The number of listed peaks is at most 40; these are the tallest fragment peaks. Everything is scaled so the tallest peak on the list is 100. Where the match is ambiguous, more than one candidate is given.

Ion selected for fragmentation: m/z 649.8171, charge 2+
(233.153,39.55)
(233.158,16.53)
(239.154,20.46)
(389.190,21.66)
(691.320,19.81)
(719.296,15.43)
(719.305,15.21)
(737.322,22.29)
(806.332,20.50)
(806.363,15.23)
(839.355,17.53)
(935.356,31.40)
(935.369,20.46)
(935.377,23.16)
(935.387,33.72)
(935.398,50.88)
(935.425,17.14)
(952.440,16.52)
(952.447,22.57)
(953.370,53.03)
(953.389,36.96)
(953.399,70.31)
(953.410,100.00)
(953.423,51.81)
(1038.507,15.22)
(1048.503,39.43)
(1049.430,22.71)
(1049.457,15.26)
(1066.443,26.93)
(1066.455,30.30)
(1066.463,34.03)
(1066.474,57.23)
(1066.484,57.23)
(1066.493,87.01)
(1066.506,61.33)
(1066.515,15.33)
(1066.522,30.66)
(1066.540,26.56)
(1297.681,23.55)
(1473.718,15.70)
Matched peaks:
233.153 → y(2)
737.322 → b(7)
953.399 → b(9)
1066.484 → b(10)
719.305 → b(7)-H2O
806.332 → b(8)-H2O
935.387 → b(9)-H2O
1048.503 → b(10)-H2O
1049.457 → b(10)-NH3
Ranking:
1. NPGFSSFSEIIT	highly likely
Modifications: none
Molecular formula: C59H87N13O20
Calculated monoisotopic mass: 1297.6190 Da
Share of listed intensity explained: 24%
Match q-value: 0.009
Observed mass: 1297.620 Da
Residues the ladder does not order: N1-F7, S8-E9, I11-T12

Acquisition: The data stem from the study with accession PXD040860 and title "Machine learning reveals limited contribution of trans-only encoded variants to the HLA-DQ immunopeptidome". Organism(s): Homo sapiens. The sample: run type: fraction series; strain: IHW09072; material: HLA-homozygous B lymphoblastoid cells; medium: RPMI with 15% fetal bovine serum and sodium pyruvate; extract: HLA-DQ-bound peptides (SPVL3 antibody affinity eluate); fraction: RP-HPLC fraction 24. Digestion protocol: none (no protease). Instrument for these spectra: TripleTOF 5600.